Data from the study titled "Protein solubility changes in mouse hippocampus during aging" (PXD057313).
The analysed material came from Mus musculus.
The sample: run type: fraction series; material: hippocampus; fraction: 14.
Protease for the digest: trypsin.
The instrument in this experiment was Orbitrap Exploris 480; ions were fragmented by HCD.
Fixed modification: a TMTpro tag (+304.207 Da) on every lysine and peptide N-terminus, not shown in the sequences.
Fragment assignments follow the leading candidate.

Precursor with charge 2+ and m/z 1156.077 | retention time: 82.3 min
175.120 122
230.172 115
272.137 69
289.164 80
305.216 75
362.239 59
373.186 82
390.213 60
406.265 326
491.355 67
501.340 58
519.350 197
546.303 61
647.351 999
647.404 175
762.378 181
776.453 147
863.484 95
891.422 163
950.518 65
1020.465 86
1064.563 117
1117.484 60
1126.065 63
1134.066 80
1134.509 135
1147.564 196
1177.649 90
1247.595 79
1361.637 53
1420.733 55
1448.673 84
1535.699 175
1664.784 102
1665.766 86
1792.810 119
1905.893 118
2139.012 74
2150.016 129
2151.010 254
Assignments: 175.120 -> y_1, 289.164 -> y_2, 390.213 -> y_3, 546.303 -> y_5, 647.351 -> y_6, 762.378 -> y_7, 891.422 -> y_8, 1020.465 -> y_9, 1134.509 -> y_10, 1247.595 -> y_11, 1361.637 -> y_12, 1448.673 -> y_13, 1535.699 -> y_14, 1792.810 -> y_16, 1905.893 -> y_17, 406.265 -> b_1, 519.350 -> b_2, 647.404 -> b_3, 776.453 -> b_4, 863.484 -> b_5, 950.518 -> b_6, 1064.563 -> b_7, 1177.649 -> b_8, 1420.733 -> b_10, 272.137 -> y_2-NH3, 373.186 -> y_3-NH3, 1117.484 -> y_10-NH3, 501.340 -> b_2-H2O, 491.355 -> a_2, 1147.564 -> parent-NH3++, 305.216 -> whole tag
Interpretation: TIQESSNLNEEDTGVTNR
Estimated probability: 0.99
Elemental formula: C87[13C]7H156N26[15N]2O39
Explained intensity: 82%
Bond coverage: 16 of 17
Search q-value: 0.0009
Protein match: Rho GTPase-activating protein 21 (Arhgap21, Q6DFV3)
Protein positions: 1028-1045
Taxon: Mus musculus
Residues the ladder does not order: G14-V15